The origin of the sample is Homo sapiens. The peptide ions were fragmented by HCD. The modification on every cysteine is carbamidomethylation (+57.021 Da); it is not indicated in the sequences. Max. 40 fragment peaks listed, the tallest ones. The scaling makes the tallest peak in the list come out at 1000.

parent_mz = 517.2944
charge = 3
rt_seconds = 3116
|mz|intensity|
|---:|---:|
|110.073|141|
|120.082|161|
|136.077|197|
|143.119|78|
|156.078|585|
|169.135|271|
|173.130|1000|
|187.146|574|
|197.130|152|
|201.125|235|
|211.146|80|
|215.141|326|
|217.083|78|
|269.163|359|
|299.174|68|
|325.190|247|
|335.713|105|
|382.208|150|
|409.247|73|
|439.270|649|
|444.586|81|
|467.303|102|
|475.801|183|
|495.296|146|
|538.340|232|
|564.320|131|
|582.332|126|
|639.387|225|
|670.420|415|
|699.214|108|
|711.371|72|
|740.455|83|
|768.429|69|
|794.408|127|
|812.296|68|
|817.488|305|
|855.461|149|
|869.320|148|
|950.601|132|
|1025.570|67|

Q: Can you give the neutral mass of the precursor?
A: 1548.861 Da [(m/z − 1.00728) × 3].

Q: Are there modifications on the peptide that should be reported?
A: Negative.

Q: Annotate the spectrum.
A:
ion	m/z
y(1)	156.078
y(2)	269.163
y(4)	439.270
y(5)	538.340
y(6)	639.387
y(7)	768.429
y(8)	855.461
y(10)	1025.570
b(2)	201.125
b(6)	582.332
b(6)-H2O	564.320
a(2)	173.130
PV-CO internal	169.135
PV internal	197.130
LP internal	211.146
SE internal	217.083
QGL internal	299.174
PVQ internal	325.190
PVQGL internal	495.296
imm. H	110.073

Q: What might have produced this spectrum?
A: {"SLPVQGLSETVGILH": "99%"}

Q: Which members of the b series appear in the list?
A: b2 and b6.

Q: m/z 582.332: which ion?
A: That peak, m/z 582.332, is b(6): the first 6 residues (SLPVQG), charge 1+.

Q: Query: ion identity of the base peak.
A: What appears at m/z 173.130 is a(2), namely the first 2 residues (SL), charge 1+, minus CO.